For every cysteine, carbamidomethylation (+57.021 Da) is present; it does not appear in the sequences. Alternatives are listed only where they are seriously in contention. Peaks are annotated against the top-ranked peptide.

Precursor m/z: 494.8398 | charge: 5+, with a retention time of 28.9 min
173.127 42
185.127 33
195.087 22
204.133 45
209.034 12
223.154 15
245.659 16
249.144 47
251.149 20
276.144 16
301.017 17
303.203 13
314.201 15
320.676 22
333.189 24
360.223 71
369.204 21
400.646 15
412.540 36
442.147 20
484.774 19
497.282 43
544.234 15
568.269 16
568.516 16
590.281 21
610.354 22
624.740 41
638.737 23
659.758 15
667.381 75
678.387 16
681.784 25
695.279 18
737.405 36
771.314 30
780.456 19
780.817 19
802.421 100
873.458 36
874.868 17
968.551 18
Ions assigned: a2+ 173.13; y2+ 204.13; y5++ 249.14; y3+ 303.20; y4+ 360.22; int(SGCH) 442.15; y10++ 484.77; y5+ 497.28; y7+ 667.38; y13++ 678.39; b12++ 695.28; y10+ 968.55
ID: ISGCHNSCAQHHISTIGLHGVGK (good)
Mods: only the fixed ones
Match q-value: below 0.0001
Protein match: Putative Sulfite reductase, contains SirA-like domain (NITMOv2_0334, A0A0K2G838)
Protein positions: 466-488
Organism: Nitrospira moscoviensis

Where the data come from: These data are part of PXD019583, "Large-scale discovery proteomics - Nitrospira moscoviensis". The analysed material came from Nitrospira moscoviensis. Recorded for this sample: run type: fraction series; strain: M-1; genome: NZ_CP011801.1; material: cells; medium: NOB mineral salts medium with nitrite; setting: membrane bioreactor, steady state; extract: soluble protein fraction, high pH reversed-phase fractionated; fraction: high pH fraction 6. Protein cleavage by trypsin. For these measurements the instrument was Q Exactive.